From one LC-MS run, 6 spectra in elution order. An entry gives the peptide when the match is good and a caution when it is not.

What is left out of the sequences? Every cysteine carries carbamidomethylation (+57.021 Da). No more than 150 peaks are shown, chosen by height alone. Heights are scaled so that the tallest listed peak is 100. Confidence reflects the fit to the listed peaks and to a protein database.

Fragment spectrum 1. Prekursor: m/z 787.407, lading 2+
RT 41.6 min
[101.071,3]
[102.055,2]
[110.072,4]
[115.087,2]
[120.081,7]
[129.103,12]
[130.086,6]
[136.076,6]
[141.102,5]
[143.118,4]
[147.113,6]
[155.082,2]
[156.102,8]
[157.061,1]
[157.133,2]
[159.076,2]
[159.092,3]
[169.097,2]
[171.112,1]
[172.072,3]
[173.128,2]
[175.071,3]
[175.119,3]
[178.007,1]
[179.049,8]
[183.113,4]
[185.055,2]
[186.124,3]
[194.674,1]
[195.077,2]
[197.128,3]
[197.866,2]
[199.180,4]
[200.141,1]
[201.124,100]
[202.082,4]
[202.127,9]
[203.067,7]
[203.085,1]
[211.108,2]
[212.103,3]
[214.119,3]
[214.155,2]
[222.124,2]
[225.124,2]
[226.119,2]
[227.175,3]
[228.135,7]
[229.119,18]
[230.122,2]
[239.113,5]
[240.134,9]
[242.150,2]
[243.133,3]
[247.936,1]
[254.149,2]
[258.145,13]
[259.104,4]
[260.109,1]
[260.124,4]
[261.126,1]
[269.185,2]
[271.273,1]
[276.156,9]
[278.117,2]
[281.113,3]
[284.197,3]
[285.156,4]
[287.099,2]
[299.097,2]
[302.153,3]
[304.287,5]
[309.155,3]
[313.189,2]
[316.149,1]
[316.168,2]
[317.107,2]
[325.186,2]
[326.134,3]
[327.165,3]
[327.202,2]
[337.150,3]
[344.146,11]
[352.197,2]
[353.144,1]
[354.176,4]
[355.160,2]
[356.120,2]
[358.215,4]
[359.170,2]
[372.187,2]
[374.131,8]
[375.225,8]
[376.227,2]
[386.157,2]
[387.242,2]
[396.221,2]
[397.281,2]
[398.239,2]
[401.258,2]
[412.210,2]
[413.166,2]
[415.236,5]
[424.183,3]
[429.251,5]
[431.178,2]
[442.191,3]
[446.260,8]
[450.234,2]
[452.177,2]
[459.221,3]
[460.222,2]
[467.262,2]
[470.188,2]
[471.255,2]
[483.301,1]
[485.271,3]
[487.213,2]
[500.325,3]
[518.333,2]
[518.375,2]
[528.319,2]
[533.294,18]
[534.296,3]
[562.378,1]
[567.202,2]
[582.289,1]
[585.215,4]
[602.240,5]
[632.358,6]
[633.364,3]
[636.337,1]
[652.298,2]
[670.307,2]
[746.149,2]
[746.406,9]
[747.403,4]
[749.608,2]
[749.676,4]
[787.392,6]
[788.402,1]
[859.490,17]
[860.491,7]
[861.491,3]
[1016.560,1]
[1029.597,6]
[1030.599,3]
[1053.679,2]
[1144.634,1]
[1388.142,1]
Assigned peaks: 147.113 y1 +K, 276.156 y2 +E, 375.225 y3 +V, 446.260 y4 +A, 533.294 y5 +S, 632.358 y6 +V, 746.406 y7 +N, 859.490 y8 +L, 1029.597 y10 +GI, 229.119 b2 +DI, 344.146 b3 +D, 431.178 b4 +S, 602.240 b6 +NG, 129.103 y1-H2O, 130.086 y1-NH3, 258.145 y2-H2O, 211.108 b2-H2O, 326.134 b3-H2O, 413.166 b4-H2O, 585.215 b6-NH3, 201.124 a2, 316.149 a3, 143.118 GI-CO internal, 159.076 SA internal, 171.112 GI internal, 172.072 NG internal, 175.071 DS-CO internal, 185.055 DS-H2O internal, 186.124 NV-CO internal, 199.180 IL-CO internal, 200.141 LN-CO internal, 202.082 SN internal, 203.067 DS internal, 214.119 NV internal, 227.175 IL internal, 228.135 LN internal, 259.104 SNG internal, 284.197 GIL internal, 285.156 NGI internal, 299.097 DSN-H2O internal, 317.107 DSN internal, 327.202 LNV internal, 372.187 SNGI internal, 374.131 DSNG internal, 398.239 NGIL internal, 102.055 E immonium, 202.127 a2 M+1, 203.085 SN internal M+1, 230.122 b2 M+1, 260.109 SNG internal M+1, 376.227 y3 M+1, 534.296 y5 M+1, 633.364 y6 M+1, 747.403 y7 M+1, 860.491 y8 M+1, 861.491 y8 M+2, 1030.599 y10 M+1
Likeliest peptide: DIDSNGILNVSAVEK
Estimated probability: 0.99
Share of listed intensity explained: 61%

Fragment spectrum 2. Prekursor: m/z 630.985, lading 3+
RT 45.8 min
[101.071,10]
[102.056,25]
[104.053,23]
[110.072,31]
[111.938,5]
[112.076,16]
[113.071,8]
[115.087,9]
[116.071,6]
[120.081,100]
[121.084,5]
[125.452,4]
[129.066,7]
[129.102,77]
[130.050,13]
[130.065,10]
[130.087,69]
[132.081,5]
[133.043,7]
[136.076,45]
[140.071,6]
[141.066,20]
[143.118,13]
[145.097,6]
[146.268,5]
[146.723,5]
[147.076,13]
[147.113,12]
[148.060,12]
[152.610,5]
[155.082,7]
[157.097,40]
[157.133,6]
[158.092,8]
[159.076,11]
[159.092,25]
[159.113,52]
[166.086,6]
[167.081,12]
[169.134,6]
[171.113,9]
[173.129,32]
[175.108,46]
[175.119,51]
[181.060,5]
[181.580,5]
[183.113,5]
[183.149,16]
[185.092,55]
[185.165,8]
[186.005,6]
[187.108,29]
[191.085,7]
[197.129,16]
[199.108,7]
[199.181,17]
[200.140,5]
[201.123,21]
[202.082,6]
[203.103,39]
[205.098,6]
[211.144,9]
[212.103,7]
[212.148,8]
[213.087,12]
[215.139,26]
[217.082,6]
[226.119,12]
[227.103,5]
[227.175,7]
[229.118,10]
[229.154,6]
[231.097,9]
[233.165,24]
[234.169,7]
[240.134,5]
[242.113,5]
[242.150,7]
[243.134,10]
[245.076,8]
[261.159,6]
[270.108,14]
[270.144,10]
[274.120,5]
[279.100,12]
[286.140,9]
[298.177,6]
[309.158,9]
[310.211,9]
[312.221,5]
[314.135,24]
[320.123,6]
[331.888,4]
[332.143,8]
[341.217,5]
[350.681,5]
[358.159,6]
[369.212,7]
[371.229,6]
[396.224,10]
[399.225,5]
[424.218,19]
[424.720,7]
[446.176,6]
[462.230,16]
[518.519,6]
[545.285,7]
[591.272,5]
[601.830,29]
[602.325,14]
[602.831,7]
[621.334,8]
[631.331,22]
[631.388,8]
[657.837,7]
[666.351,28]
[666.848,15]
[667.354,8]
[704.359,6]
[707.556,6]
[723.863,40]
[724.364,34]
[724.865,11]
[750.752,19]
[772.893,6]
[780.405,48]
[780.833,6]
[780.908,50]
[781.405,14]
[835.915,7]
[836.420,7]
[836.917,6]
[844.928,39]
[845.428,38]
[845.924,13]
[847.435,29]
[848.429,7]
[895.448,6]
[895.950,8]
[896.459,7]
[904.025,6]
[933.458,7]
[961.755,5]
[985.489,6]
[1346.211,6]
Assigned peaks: 175.119 y1 +R, 462.230 y4 +SAE, 591.272 y5 +E, 704.359 y6 +L, 933.458 y8 +TQ, 545.285 y9++ +R, 601.830 y10++ +L, 666.351 y11++ +E, 723.863 y12++ +D, 780.405 y13++ +L, 844.928 y14++ +E, 895.448 y15++ +T, 203.103 b2 +TT, 332.143 b3 +E, 158.092 y1-NH3, 657.837 y11-NH3++, 835.915 y14-H2O++, 185.092 b2-H2O, 314.135 b3-H2O, 175.108 a2, 358.159 ELD internal, 101.071 Q immonium, 102.056 E immonium, 666.848 y11++ M+1, 667.354 y11++ M+2, 724.364 y12++ M+1, 724.865 y12++ M+2, 780.908 y13++ M+1, 781.405 y13++ M+2, 836.420 y14-H2O++ M+1, 836.917 y14-H2O++ M+2, 845.428 y14++ M+1, 845.924 y14++ M+2, 895.950 y15++ M+1, 896.459 y15++ M+2
Likeliest peptide: TTELDELRTQLESAER
Estimated probability: 0.99
Share of listed intensity explained: 34%

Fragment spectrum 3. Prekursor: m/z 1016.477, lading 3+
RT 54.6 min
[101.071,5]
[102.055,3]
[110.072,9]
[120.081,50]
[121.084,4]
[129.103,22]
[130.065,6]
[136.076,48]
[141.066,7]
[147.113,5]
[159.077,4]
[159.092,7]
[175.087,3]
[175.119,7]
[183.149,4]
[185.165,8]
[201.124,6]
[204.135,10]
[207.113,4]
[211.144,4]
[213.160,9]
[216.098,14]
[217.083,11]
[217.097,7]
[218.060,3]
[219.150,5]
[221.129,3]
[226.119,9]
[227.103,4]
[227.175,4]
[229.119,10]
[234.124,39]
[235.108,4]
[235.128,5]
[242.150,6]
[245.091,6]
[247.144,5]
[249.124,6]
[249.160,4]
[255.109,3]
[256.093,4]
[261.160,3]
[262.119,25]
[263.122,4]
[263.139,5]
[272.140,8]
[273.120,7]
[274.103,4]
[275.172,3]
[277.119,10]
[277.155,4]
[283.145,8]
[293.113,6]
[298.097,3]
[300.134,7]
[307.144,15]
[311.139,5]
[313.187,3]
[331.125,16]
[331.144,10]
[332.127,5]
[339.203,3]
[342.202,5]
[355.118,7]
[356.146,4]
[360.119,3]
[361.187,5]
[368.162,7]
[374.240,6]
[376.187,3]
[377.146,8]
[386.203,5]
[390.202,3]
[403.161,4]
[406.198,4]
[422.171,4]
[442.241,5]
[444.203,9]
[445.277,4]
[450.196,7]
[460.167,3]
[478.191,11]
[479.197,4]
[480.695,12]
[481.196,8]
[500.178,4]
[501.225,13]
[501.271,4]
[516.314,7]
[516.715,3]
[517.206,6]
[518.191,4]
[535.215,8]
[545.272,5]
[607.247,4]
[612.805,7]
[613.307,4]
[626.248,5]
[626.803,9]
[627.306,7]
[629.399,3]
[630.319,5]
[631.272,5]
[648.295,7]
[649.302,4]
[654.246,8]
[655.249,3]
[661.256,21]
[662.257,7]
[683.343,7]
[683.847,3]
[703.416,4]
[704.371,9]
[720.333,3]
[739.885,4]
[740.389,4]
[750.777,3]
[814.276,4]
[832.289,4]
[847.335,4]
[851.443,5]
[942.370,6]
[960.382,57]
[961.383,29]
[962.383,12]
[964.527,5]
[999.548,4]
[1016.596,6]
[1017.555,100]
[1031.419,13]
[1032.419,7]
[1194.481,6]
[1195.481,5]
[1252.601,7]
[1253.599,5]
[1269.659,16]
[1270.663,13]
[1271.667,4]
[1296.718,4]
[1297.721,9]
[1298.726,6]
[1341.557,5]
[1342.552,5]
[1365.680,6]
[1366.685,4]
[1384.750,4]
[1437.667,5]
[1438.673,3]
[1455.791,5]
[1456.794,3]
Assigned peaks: 147.113 y1 +K, 307.144 y2 +C, 444.203 y3 +H, 501.225 y4 +G, 661.256 y5 +C, 847.335 y6 +W, 960.382 y7 +P[Oxidation], 480.695 y7++, 1031.419 y8 +A, 1194.481 y9 +Y, 1341.557 y10 +F, 262.119 b2 +NF, 377.146 b3 +D, 535.215 b5 +SA, 648.295 b6 +L, 545.272 b10++, 1252.601 b11 +Y, 626.803 b11++, 1365.680 b12 +I, 683.343 b12++, 739.885 b13++ +L, 129.103 y1-H2O, 245.091 b2-NH3, 360.119 b3-NH3, 517.206 b5-H2O, 518.191 b5-NH3, 631.272 b6-NH3, 234.124 a2, 141.066 SA-H2O internal, 159.077 SA internal, 185.165 LV-CO internal, 201.124 VE-CO internal, 207.113 YA-CO internal, 213.160 LV internal, 218.060 CG internal, 227.175 IL internal, 229.119 VE internal, 235.108 YA internal, 242.150 LQ internal, 249.124 EF-CO internal, 249.160 YI-CO internal, 256.093 DSA-H2O internal, 272.140 P[Oxidation]W-CO internal, 274.103 DSA internal, 277.119 EF internal, 277.155 YI internal, 283.145 FY-CO internal, 298.097 HC internal, 300.134 P[Oxidation]W internal, 311.139 FY internal, 313.187 ALQ internal, 342.202 LVE internal, 355.118 CGH internal, 376.187 VEF internal, 442.241 QANK internal, 460.167 P[Oxidation]WC internal, 654.246 P[Oxidation]WCGH internal, 814.276 P[Oxidation]WCGHC internal, 101.071 Q immonium, 102.055 E immonium, 110.072 H immonium, 120.081 F immonium, 136.076 Y immonium, 159.092 W immonium, 121.084 F immonium M+1, 235.128 a2 M+1, 263.122 b2 M+1, 481.196 y7++ M+1, 627.306 b11++ M+1, 649.302 b6 M+1, 655.249 P[Oxidation]WCGH internal M+1, 662.257 y5 M+1, 683.847 b12++ M+1, 740.389 b13++ M+1, 961.383 y7 M+1, 962.383 y7 M+2, 1032.419 y8 M+1, 1195.481 y9 M+1, 1253.599 b11 M+1, 1342.552 y10 M+1, 1366.685 b12 M+1
Likeliest peptide: NFDSALQANKYILVEFYAP[Oxidation]WCGHCK
Estimated probability: 0.90
Share of listed intensity explained: 60%; Protein's organism: Macrostomum lignano

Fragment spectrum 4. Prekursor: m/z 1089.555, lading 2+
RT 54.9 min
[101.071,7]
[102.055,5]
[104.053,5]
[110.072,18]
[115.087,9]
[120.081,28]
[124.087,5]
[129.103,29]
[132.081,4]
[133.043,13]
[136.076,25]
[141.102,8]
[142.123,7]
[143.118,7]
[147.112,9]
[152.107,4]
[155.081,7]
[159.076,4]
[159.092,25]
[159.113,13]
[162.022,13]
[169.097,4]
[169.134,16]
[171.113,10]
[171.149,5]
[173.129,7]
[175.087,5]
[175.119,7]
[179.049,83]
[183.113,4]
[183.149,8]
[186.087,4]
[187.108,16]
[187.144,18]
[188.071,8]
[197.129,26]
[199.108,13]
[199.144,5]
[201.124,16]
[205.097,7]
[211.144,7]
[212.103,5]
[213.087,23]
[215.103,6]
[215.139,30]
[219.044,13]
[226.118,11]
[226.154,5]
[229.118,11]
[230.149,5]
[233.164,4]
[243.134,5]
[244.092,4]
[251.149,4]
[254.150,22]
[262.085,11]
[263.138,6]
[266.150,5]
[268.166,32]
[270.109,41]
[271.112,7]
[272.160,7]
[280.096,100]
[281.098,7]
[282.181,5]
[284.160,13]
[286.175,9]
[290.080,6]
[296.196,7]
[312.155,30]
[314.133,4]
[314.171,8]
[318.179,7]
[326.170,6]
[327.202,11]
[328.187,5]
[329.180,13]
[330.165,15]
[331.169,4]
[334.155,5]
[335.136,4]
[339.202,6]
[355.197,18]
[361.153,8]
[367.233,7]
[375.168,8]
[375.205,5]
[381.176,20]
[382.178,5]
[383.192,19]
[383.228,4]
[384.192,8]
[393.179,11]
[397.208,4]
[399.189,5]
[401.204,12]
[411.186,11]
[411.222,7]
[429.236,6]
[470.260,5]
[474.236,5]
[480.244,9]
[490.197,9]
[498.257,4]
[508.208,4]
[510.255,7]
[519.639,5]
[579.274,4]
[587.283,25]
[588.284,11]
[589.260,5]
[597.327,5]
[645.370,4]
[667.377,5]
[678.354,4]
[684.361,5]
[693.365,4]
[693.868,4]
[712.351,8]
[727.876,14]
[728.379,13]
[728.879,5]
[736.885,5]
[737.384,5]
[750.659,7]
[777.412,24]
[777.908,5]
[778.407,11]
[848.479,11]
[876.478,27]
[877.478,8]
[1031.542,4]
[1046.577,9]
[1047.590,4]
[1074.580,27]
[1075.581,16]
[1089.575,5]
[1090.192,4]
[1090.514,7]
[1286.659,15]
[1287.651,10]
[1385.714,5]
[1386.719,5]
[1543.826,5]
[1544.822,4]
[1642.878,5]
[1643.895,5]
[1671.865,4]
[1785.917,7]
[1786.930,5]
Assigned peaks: 179.049 y1 +C, 280.096 y2 +T, 393.179 y3 +L, 508.208 y4 +D, 215.139 b2 +LT, 272.160 b3 +G, 474.236 b5 +MA, 777.412 b7 +FR, 876.478 b8 +V, 1074.580 b10 +PT, 1286.659 b12 +PD, 1385.714 b13 +V, 693.365 b13++, 736.885 b14++ +S, 1785.917 b17 +VVD, 262.085 y2-H2O, 375.168 y3-H2O, 490.197 y4-H2O, 589.260 y5-H2O, 197.129 b2-H2O, 254.150 b3-H2O, 684.361 b13-H2O++, 727.876 b14-H2O++, 187.144 a2, 848.479 a8, 1046.577 a10, 268.166 VSV-H2O internal, 286.175 VSV internal, 312.155 PDV internal, 314.133 TPD internal, 314.171 VVD internal, 328.187 VDL internal, 330.165 DLT internal, 361.153 TGMA internal, 399.189 PDVS internal, 401.204 DVSV internal, 411.186 PTPD internal, 429.236 VDLT internal, 498.257 PDVSV internal, 510.255 PTPDV internal, 597.327 PDVSVV internal, 104.053 M immonium, 120.081 F immonium, 133.043 C(cam) immonium, 281.098 y2 M+1, 331.169 DLT internal M+1, 693.868 b13++ M+1, 728.379 b14-H2O++ M+1, 728.879 b14-H2O++ M+2, 737.384 b14++ M+1, 877.478 b8 M+1, 1047.590 a10 M+1, 1075.581 b10 M+1, 1386.719 b13 M+1, 1786.930 b17 M+1
Likeliest peptide: LTGMAFRVPTPDVSVVDLTC
Estimated probability: 0.99
Share of listed intensity explained: 48%

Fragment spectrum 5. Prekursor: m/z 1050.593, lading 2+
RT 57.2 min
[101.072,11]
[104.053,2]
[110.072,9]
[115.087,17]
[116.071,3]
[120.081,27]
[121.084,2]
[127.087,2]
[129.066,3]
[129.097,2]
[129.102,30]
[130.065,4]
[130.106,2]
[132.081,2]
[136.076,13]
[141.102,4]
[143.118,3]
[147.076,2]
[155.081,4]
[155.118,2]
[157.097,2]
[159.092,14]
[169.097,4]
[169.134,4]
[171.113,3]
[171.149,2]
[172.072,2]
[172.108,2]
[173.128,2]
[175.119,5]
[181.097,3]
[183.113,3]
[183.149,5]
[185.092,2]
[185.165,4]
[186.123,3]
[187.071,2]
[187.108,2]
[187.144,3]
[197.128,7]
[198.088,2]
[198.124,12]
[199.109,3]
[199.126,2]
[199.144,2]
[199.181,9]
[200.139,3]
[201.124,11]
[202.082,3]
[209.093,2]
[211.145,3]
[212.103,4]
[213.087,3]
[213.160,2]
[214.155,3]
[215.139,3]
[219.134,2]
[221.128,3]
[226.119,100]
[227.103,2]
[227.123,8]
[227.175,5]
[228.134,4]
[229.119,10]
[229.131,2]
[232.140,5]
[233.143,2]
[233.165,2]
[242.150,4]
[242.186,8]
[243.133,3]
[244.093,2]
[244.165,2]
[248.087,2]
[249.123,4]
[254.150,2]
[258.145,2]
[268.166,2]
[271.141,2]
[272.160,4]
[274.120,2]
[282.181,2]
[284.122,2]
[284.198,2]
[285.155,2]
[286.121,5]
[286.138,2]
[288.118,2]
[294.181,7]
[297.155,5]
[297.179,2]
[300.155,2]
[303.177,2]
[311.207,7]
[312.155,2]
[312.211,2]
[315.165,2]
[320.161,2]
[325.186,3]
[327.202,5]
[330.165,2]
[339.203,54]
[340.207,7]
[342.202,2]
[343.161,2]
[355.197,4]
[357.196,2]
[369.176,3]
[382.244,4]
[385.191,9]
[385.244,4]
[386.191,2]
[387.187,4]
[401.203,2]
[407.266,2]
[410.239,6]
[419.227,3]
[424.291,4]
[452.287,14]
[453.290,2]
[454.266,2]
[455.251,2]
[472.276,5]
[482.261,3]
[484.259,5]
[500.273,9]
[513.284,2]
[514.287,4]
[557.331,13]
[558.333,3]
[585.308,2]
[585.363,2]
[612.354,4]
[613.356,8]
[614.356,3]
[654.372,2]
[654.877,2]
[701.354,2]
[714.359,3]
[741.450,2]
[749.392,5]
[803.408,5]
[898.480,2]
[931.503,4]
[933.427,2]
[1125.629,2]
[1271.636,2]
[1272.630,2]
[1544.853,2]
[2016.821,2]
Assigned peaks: 219.134 y2 +LS, 557.331 y5 +PQI, 229.119 b2 +VE, 330.165 b3 +T, 387.187 b4 +G, 500.273 b5 +I, 613.356 b6 +L, 741.450 b7 +K, 1125.629 b11, 312.155 b3-H2O, 369.176 b4-H2O, 482.261 b5-H2O, 654.372 b13-H2O++, 201.124 a2, 472.276 a5, 585.363 a6, 101.072 Q immonium, 104.053 M immonium, 120.081 F immonium, 121.084 F immonium M+1, 558.333 y5 M+1, 614.356 b6 M+1, 654.877 b13-H2O++ M+1
Likeliest peptide: VETGILKPGMVVTFAPQILS
Estimated probability: 0.70

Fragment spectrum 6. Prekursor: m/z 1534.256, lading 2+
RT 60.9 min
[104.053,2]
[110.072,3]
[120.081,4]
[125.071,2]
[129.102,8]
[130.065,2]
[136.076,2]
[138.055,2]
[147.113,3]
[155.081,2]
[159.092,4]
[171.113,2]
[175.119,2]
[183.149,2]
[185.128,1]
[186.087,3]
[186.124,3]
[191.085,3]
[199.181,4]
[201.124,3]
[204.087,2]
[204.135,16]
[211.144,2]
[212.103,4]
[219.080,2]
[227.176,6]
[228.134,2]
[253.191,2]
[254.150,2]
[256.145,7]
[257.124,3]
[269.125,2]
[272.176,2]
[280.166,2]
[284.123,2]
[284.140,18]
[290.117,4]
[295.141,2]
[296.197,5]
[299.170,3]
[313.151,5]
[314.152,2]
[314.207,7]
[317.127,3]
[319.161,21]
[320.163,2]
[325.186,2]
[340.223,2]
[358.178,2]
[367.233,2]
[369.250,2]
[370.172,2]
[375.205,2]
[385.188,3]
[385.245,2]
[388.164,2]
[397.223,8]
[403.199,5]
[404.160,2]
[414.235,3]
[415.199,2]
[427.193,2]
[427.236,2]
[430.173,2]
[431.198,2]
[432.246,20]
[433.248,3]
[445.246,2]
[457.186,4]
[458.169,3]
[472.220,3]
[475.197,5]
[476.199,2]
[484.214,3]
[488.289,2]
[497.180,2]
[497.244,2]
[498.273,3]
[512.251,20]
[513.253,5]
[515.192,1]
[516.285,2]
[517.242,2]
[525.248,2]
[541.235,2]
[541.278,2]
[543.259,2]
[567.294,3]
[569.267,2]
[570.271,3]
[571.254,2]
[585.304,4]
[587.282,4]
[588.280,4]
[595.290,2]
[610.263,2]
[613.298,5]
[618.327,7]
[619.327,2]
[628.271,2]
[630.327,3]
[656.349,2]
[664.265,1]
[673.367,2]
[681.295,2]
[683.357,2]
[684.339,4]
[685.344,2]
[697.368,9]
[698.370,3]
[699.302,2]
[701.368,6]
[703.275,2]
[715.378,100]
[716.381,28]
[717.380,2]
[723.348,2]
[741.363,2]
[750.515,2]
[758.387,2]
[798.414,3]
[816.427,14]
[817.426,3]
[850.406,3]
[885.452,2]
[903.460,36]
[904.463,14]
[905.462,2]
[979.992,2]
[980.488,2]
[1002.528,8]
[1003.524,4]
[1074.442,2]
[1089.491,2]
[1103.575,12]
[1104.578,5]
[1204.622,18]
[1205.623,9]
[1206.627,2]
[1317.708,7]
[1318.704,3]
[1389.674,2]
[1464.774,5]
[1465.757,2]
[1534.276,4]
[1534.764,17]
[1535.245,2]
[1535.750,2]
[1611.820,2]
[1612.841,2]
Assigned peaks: 147.113 y1 +K, 204.135 y2 +G, 319.161 y3 +D, 432.246 y4 +L, 618.327 y5 +W, 715.378 y6 +P, 816.427 y7 +T, 903.460 y8 +S, 1002.528 y9 +V, 1103.575 y10 +T, 1204.622 y11 +T, 1317.708 y12 +I, 1464.774 y13 +F, 227.176 b2 +LL, 314.207 b3 +S, 445.246 b4 +M, 516.285 b5 +A, 630.327 b6 +N, 701.368 b7 +A, 758.387 b8 +G, 129.102 y1-H2O, 186.124 y2-H2O, 414.235 y4-H2O, 697.368 y6-H2O, 798.414 y7-H2O, 885.452 y8-H2O, 296.197 b3-H2O, 427.236 b4-H2O, 498.273 b5-H2O, 613.298 b6-NH3, 683.357 b7-H2O, 684.339 b7-NH3, 741.363 b8-NH3, 199.181 a2, 488.289 a5, 673.367 a7, 155.081 GP internal, 186.087 AN internal, 191.085 SM-CO internal, 201.124 LS internal, 212.103 PN internal, 219.080 SM internal, 256.145 PW-CO internal, 257.124 ANA internal, 269.125 GPN internal, 284.140 PW internal, 290.117 SMA internal, 295.141 PNT-H2O internal, 313.151 PNT internal, 317.127 MAN internal, 370.172 GPNT internal, 385.188 TPW internal, 388.164 MANA internal, 397.223 PWL internal, 403.199 LSMA internal, 404.160 SMAN internal, 415.199 WLD internal, 427.193 PNTN internal, 472.220 STPW internal, 484.214 PNTNG internal, 512.251 PWLD internal, 104.053 M immonium, 120.081 F immonium, 159.092 W immonium, 314.152 PNT internal M+1, 320.163 y3 M+1, 433.248 y4 M+1, 513.253 PWLD internal M+1, 619.327 y5 M+1, 685.344 b7-NH3 M+1, 698.370 y6-H2O M+1, 716.381 y6 M+1, 717.380 y6 M+2, 817.426 y7 M+1, 904.463 y8 M+1, 905.462 y8 M+2, 1003.524 y9 M+1, 1104.578 y10 M+1, 1205.623 y11 M+1, 1206.627 y11 M+2, 1318.704 y12 M+1
Likeliest peptide: LLSMANAGPNTNGSQFFITTVSTPWLDGK
Estimated probability: 0.99
Share of listed intensity explained: 78%

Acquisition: Sample origin: Macrostomum lignano. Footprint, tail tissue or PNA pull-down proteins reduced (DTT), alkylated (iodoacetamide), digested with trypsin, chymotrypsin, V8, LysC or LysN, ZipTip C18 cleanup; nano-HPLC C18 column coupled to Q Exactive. Conditions of this sample: strain: DV1. The digesting enzyme was trypsin. The spectra come from Q Exactive, and fragmentation was by HCD.